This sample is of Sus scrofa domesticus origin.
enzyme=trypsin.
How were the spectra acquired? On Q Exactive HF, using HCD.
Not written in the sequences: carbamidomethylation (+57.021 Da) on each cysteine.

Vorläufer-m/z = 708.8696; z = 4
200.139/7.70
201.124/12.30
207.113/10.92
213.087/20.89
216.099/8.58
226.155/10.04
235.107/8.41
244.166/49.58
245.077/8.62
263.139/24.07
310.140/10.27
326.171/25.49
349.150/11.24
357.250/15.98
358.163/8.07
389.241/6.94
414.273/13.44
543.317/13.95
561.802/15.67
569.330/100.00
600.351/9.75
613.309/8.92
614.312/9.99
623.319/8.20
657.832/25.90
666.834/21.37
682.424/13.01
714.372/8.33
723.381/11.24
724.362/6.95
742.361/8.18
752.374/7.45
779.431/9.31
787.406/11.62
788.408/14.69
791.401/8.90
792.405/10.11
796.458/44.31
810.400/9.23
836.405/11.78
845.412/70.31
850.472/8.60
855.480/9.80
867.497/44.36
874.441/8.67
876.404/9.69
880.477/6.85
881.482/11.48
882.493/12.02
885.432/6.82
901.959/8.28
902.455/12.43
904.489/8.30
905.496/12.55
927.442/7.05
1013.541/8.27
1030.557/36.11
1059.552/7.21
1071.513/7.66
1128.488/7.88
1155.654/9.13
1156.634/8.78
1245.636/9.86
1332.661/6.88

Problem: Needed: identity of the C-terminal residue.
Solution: Lysine [K].

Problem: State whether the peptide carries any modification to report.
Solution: No, there is none to report.

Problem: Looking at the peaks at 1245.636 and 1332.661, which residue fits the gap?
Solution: The residue mass of serine (S) is 87.032, which matches the gap of 87.025.

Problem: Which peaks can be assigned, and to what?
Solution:
* 244.166 = y2 +PK
* 357.250 = y3 +L
* 569.330 = y5 +PD
* 682.424 = y6 +I
* 796.458 = y7 +N
* 867.497 = y8 +A
* 414.273 = b4
* 543.317 = b5 +E
* 1030.557 = b9
* 1245.636 = b12 +SGA
* 623.319 = b12^2
* 1332.661 = b13 +S
* 666.834 = b13^2
* 723.381 = b14^2 +I
* 845.412 = b16^2 +ED
* 901.959 = b17^2 +I
* 226.155 = y2-18
* 779.431 = y7-17
* 850.472 = y8-17
* 1013.541 = y9-17
* 614.312 = b12-18^2
* 657.832 = b13-18^2
* 714.372 = b14-18^2
* 836.405 = b16-18^2
* 201.124 = internal SI
* 207.113 = internal YA-28
* 213.087 = internal PD
* 216.099 = internal SGA
* 235.107 = internal YA
* 245.077 = internal ED
* 326.171 = internal IPD
* 349.150 = internal YAN
* 358.163 = internal IED
* 902.455 = b17^2+i

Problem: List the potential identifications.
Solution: {"SVKVEKEETSGASIEDIYANIPDLPK": 0.99}

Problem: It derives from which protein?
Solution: Palmdelphin (PALMD, Q2MJV9), residues 123 to 148; it is shared, with other genes numbering 34.

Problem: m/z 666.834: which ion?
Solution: The identity of the m/z 666.834 peak is b13^2: the first 13 residues (SVKVEKEETSGAS), charge 2+.